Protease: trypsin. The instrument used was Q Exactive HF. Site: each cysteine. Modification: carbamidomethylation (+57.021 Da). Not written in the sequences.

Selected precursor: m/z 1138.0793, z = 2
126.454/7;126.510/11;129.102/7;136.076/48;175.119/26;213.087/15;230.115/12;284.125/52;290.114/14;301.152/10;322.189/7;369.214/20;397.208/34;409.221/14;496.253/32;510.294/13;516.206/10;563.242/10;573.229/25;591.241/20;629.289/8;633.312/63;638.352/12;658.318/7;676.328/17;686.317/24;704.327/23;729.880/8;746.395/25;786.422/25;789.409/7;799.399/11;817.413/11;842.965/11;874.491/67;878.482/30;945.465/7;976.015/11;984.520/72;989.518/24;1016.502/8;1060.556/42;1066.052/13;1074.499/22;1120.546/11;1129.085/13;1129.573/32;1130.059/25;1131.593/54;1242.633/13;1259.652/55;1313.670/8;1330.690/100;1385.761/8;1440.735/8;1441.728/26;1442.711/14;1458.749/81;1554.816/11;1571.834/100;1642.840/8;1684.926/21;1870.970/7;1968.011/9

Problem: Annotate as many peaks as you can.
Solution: 175.119 [y1 +R], 322.189 [y2 +F], 409.221 [y3 +S], 496.253 [y4 +S], 633.312 [y5 +H], 746.395 [y6 +I], 874.491 [y7 +K], 989.518 [y8 +D], 1060.556 [y9 +A], 1131.593 [y10 +A], 1259.652 [y11 +Q], 1330.690 [y12 +A], 1458.749 [y13 +Q], 729.880 [y13^2], 1571.834 [y14 +L], 786.422 [y14^2], 1684.926 [y15 +I], 842.965 [y15^2], 878.482 [y16^2 +A], 1870.970 [y17 +D], 984.520 [y18^2 +P], 1066.052 [y19^2 +Y], 591.241 [b6], 704.327 [b7 +I], 817.413 [b8 +L], 945.465 [b9 +Q], 1016.502 [b10 +A], 1642.840 [b16], 1242.633 [y11-17], 1313.670 [y12-17], 1440.735 [y13-18], 1441.728 [y13-17], 1554.816 [y14-17], 976.015 [y18-17^2], 290.114 [b3-18], 573.229 [b6-18], 686.317 [b7-18], 799.399 [b8-18], 676.328 [a7], 1129.573 [parent-17^2], 213.087 [internal PD], 284.125 [internal PDA], 397.208 [internal PDAI], 510.294 [internal PDAIL], 638.352 [internal PDAILQ], 136.076 [imm Y]

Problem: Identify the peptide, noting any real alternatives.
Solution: GSYPDAILQAQAADKIHSSFR 99%

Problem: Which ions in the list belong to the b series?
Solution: b6, b7, b8, b9, b10 and b16.

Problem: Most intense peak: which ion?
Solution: m/z 1571.834, ion y14, the last 14 residues (LQAQAADKIHSSFR), charge 1+.

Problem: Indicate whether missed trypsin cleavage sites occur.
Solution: After K15; 1 in total.